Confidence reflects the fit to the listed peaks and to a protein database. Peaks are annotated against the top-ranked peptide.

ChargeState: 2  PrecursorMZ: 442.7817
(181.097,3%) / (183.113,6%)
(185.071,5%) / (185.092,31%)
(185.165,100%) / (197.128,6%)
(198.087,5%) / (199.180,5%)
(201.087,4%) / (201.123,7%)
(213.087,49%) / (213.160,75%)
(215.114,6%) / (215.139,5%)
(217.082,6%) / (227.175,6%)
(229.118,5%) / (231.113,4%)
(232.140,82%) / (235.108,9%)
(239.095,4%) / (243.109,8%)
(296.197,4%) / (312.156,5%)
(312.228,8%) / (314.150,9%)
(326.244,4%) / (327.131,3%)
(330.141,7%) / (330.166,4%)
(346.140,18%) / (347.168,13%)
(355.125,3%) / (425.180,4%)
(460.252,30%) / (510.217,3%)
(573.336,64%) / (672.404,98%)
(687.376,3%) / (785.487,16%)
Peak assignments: 232.140 (y2); 347.168 (y3); 460.252 (y4); 573.336 (y5); 672.404 (y6); 785.487 (y7); 213.160 (b2); 312.228 (b3); 215.114 (y2-NH3); 330.141 (y3-NH3); 185.165 (a2); 199.180 (int LL-CO); 201.123 (int LD-CO); 227.175 (int LL); 229.118 (int LD); 326.244 (int LVL)
ID: VLVLLDGR, 99%
Elemental formula: C40H73N11O11
Calculated monoisotopic mass: 883.5491 Da
Backbone bonds with an ion: 6 of 7
Source protein: TonB-dependent receptor-related protein (CT0935, Q8KDV9)
Location: 133-140

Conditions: Species sampled: Chlorobaculum tepidum TLS. Sample conditions: material: whole cell lysate; time: 20 hours post incubation. The peptides result from digestion with trypsin. Precursor fragmentation: HCD.